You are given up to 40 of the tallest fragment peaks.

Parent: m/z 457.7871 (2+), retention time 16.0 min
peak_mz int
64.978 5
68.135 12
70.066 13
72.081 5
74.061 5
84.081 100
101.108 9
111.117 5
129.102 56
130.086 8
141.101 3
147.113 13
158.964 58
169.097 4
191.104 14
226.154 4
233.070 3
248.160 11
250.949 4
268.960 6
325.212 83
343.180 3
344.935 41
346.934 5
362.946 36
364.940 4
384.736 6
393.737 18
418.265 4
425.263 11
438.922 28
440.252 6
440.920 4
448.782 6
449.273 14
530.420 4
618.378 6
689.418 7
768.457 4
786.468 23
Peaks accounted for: immonium P at 70.066, immonium V at 72.081, immonium T at 74.061, immonium K-NH3 at 84.081, a1 at 101.108, y1-H2O at 129.102, y1-NH3 at 130.086, y1 at 147.113, b2 at 226.154, y2 at 248.160, b8^2 at 384.736, y8^2 at 393.737, y4 at 418.265, internal PATVA at 440.252, p-H2O^2 at 448.782, p-NH3^2 at 449.273, y6 at 618.378, y7 at 689.418, b8 at 768.457, y8 at 786.468
Top candidate: KPATVAVTK
Confidence: 99%
Molecular formula: C41H75N11O12
Monoisotopic mass: 913.5597 Da
Matched intensity: 49%
Backbone bonds with an ion: 6 of 8
Measured neutral mass: 913.560 Da
Order taken from the database: T4-V5, A6-V7

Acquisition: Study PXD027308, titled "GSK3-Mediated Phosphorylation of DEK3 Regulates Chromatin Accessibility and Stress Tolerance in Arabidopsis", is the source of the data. Sampled organism(s): Arabidopsis thaliana. Proteolysis: trypsin. Acquired on Q Exactive with HCD.